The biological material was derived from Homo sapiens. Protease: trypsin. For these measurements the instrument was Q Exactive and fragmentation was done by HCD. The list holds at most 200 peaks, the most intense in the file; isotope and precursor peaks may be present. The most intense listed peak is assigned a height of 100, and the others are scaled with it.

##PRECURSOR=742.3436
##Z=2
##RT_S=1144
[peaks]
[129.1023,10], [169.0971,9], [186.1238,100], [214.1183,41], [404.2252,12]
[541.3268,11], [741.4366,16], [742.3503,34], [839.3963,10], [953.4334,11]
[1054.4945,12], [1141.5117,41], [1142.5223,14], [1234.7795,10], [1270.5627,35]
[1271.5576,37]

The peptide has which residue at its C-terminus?
R (arginine).

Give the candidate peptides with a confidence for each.
NVESTNSNAYTQR
Est. probability: 0.99

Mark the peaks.
186.1238 a2
214.1183 b2
404.2252 y3
839.3963 y7
953.4334 y8
1054.4945 y9
1141.5117 y10
1142.5223 y10 13C
1270.5627 y11
1271.5576 y11 13C